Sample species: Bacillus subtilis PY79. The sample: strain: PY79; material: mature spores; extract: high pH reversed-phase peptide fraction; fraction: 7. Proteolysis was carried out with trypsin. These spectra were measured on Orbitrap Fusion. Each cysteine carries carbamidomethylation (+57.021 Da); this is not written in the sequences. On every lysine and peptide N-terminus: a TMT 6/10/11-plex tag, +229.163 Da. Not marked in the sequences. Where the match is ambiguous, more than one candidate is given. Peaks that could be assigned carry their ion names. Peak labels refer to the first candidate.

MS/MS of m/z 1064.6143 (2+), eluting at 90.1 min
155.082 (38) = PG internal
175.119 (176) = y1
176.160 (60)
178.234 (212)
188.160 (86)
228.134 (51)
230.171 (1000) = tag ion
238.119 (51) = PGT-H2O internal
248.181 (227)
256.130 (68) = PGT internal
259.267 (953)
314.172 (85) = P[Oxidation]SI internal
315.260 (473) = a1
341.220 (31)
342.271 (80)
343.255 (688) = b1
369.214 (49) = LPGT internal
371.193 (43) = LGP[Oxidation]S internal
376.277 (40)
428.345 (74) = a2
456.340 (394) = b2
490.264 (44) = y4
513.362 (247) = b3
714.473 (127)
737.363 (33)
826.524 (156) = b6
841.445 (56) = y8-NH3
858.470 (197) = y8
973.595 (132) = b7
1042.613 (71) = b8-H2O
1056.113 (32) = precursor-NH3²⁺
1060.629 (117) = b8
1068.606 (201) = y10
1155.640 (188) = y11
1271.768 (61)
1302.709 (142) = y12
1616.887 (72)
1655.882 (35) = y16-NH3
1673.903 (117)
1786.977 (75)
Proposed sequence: ILGP[Oxidation]SIFSPLPGTISVER
Probability correct: 70%
Observed mass: 2127.214 Da